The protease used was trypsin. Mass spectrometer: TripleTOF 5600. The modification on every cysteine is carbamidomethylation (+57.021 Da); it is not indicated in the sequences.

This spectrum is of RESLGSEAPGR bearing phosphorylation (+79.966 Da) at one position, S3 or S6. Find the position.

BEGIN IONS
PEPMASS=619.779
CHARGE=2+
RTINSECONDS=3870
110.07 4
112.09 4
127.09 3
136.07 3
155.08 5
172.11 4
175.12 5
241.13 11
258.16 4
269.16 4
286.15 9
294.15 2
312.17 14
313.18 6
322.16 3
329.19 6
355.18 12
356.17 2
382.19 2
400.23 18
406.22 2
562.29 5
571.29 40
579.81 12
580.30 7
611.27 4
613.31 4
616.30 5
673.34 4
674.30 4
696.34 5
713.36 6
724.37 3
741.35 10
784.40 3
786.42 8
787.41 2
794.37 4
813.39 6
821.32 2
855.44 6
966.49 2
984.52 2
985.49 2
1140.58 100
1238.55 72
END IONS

So it is S3: RES(+79.97)LGSEAPGR. For y6 at 616.30, y7 at 673.34 and y8 at 786.42, S3 gives a match and placement on S6 gives none.

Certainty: 0.99
Fragment ions: 112.09 R-NH3 immonium, 175.12 y1, 258.16 a2, 286.15 b2, 312.17 y3-NH3, 329.19 y3, 355.18 b3-H3PO4, 400.23 y4, 611.27 precursor-NH3++, 616.30 y6, 673.34 y7, 741.35 b7-H3PO4, 786.42 y8, 821.32 b7-H2O, 855.44 y9-H3PO4, 966.49 b10-H3PO4